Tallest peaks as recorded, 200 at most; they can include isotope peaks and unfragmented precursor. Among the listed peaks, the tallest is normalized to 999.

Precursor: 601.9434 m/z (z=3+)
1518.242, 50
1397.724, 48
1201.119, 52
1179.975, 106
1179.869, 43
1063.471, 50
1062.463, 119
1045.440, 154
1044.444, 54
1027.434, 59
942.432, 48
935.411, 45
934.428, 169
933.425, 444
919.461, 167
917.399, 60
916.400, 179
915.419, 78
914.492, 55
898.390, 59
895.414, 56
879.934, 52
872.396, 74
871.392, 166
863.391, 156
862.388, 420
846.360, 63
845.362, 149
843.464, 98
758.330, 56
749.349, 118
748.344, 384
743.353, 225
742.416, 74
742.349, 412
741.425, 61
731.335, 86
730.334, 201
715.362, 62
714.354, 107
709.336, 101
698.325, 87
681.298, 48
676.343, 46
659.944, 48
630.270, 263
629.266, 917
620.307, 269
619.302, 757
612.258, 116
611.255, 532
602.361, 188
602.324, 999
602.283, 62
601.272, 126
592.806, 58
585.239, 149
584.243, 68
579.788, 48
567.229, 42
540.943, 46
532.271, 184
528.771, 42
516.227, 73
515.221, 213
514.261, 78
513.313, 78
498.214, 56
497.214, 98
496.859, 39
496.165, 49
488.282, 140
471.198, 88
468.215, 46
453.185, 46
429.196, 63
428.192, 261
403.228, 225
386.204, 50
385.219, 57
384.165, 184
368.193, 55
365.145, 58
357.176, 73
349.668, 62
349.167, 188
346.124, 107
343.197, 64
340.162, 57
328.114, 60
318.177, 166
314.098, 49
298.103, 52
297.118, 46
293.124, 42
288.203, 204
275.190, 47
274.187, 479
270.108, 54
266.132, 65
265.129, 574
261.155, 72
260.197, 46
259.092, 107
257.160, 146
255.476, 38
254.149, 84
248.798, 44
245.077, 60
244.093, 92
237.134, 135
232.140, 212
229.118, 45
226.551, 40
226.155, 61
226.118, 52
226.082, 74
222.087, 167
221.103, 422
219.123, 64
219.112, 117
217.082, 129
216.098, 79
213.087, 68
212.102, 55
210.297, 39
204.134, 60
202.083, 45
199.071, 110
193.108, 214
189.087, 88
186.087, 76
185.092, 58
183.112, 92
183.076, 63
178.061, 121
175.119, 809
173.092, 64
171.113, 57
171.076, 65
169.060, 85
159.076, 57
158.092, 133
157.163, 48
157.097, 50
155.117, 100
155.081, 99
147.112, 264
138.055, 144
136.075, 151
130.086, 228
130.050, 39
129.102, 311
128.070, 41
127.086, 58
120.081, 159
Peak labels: {"175.119": "y(1) +R", "274.187": "y(2) +V", "403.228": "y(3) +E", "532.271": "y(4) +E", "619.302": "y(5) +S", "748.344": "y(6) +E", "862.388": "y(7) +N", "933.425": "y(8) +A", "1062.463": "y(9) +E", "128.070": "b(1) +(+26.02)-T", "265.129": "b(2) +H", "428.192": "b(3) +Y", "515.221": "b(4) +S", "629.266": "b(5) +N", "742.349": "b(6) +I", "871.392": "b(7) +E", "942.432": "b(8) +A", "158.092": "y(1)-NH3", "257.160": "y(2)-NH3", "385.219": "y(3)-H2O", "386.204": "y(3)-NH3", "514.261": "y(4)-H2O", "730.334": "y(6)-H2O", "845.362": "y(7)-NH3", "915.419": "y(8)-H2O", "916.400": "y(8)-NH3", "1045.440": "y(9)-NH3", "497.214": "b(4)-H2O", "611.255": "b(5)-H2O", "237.134": "a(2)", "601.272": "a(5)", "714.354": "a(6)", "186.087": "int(AN)", "189.087": "int(ES-CO)", "199.071": "int(ES-H2O)", "202.083": "int(SN)", "216.098": "int(NE-CO)", "217.082": "int(ES)", "226.082": "int(NE-H2O)", "229.118": "int(EV)", "244.093": "int(NE)", "259.092": "int(EE)", "328.114": "int(ESE-H2O)", "346.124": "int(ESE)", "357.176": "int(NIE)", "365.145": "int(YSN)", "136.075": "imm. Y", "266.132": "b(2) 13C", "275.190": "y(2) 13C", "429.196": "b(3) 13C", "498.214": "b(4)-H2O 13C", "516.227": "b(4) 13C", "612.258": "b(5)-H2O 13C", "620.307": "y(5) 13C", "630.270": "b(5) 13C", "715.362": "a(6) 13C", "731.335": "y(6)-H2O 13C", "743.353": "b(6) 13C", "749.349": "y(6) 13C", "846.360": "y(7)-NH3 13C", "863.391": "y(7) 13C", "872.396": "b(7) 13C", "917.399": "y(8)-NH3 13C", "934.428": "y(8) 13C", "1063.471": "y(9) 13C"}
Candidate: (+26.02)-THYSNIEANESEEVR
Estimated probability: 90%
Alternatives: n/a
Modified residues: an acetaldehyde adduct on the N-terminus; Calculated monoisotopic mass: 1802.8071 Da; Precursor mass error: +0.7 ppm; Share of listed intensity explained: 57%; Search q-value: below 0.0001; Order not shown by the fragments: none

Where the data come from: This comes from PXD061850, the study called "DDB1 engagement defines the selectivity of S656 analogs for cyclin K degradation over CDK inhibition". Sample organism: Homo sapiens. Sample conditions: strain: OCI-AML5; material: cells. enzyme=trypsin. Fragmentation by HCD; spectra measured on Q Exactive HF.